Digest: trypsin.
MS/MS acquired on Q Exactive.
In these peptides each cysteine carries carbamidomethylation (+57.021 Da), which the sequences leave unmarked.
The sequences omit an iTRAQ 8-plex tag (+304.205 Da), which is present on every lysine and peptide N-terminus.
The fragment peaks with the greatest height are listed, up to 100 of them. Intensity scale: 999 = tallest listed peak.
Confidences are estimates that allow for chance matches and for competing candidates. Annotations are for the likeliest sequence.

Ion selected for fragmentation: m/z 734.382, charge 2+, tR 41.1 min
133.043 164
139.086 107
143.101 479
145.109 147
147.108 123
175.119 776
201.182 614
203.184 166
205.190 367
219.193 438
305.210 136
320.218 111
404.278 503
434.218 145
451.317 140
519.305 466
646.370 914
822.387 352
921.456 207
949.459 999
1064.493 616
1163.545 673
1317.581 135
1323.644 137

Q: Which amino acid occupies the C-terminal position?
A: Arginine, symbol R.

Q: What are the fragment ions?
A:
m/z 175.119: y1
m/z 434.218: y3
m/z 646.370: y5
m/z 949.459: y8
m/z 1064.493: y9
m/z 404.278: b1
m/z 519.305: b2
m/z 822.387: b5
m/z 921.456: b6
m/z 133.043: imm C(cam)
m/z 305.210: whole tag

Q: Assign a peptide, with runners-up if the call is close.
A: VDGMDVLCVR
Assignment confidence: 0.99
Other candidates: none close

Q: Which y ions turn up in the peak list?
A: y1, y3, y5, y8 and y9.